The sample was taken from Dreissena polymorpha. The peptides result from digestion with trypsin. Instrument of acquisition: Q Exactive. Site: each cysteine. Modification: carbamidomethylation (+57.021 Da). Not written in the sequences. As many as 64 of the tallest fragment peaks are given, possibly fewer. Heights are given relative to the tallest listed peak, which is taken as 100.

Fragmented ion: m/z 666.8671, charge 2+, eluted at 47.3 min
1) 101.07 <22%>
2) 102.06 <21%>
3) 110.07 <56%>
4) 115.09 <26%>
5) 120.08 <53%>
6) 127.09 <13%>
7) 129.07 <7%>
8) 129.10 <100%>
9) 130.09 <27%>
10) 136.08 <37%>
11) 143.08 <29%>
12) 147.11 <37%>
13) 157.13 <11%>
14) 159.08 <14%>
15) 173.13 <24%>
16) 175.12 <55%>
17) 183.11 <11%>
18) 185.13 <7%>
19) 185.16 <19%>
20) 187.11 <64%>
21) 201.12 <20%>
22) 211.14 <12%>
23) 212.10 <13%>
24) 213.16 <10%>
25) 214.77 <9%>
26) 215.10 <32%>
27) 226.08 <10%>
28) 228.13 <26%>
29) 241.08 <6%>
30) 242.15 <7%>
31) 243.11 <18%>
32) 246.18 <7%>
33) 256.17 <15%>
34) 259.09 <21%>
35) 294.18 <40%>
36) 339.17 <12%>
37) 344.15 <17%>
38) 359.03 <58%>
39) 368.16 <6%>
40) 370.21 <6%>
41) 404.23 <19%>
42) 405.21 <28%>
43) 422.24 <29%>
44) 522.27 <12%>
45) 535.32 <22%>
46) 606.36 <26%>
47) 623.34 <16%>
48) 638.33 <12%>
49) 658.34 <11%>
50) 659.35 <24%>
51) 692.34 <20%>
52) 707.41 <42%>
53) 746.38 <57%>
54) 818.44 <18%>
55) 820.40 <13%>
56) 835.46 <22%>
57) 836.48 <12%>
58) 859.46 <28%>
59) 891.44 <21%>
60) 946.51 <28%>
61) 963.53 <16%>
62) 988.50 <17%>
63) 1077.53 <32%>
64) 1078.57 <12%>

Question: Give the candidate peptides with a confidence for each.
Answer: AALNQQTAIQFK [99%]

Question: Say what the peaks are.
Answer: 147.11: y1, 294.18: y2, 422.24: y3, 535.32: y4, 606.36: y5, 707.41: y6, 835.46: y7, 963.53: y8, 143.08: b2, 256.17: b3, 370.21: b4, 129.10: y1-H2O, 130.09: y1-NH3, 404.23: y3-H2O, 405.21: y3-NH3, 818.44: y7-NH3, 946.51: y8-NH3, 115.09: a2, 101.07: Q immonium, 120.08: F immonium

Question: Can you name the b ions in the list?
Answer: b2, b3 and b4.

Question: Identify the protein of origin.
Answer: Golgi resident protein GCP60 (DPMN_088531, A0A9D4KU88), residues 188 to 199.